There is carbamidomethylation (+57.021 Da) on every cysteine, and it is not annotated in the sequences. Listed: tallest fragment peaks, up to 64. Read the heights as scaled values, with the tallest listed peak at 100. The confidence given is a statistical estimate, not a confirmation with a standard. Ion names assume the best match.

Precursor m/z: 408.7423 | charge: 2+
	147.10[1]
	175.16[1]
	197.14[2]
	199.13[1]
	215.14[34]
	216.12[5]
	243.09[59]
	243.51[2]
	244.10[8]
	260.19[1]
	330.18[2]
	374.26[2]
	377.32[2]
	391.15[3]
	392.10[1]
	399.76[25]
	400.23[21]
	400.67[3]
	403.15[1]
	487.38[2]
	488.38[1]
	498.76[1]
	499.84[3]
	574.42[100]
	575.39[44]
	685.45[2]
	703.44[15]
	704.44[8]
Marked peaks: 147.10 -> y1; 215.14 -> a2; 243.09 -> b2; 260.19 -> y2; 330.18 -> b3; 374.26 -> y3; 399.76 -> precursor-H2O 2+; 487.38 -> y4; 574.42 -> y5; 575.39 -> y5 iso1; 685.45 -> y6-H2O; 703.44 -> y6; 704.44 -> y6 iso1
Top hit: IESLNLK
Reliability: 0.99
Lower-ranked matches: none close
Intensity explained: 84%
Backbone bonds with an ion: 6 of 6
Neutral mass: 815.470 Da
Residues whose order the peaks leave open: none

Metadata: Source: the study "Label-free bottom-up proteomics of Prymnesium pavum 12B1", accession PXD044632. This sample is of Prymnesium parvum origin. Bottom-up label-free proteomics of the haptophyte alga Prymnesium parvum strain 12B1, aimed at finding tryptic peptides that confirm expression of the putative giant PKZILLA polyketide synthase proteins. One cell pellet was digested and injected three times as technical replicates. The sample: strain: 12B1; material: lyophilized cell pellet; extract: tryptic peptides (urea/SDS lysate). Digestion protease: trypsin. Acquisition: CID on Orbitrap Fusion. Fragment m/z values are accurate only to about 0.5.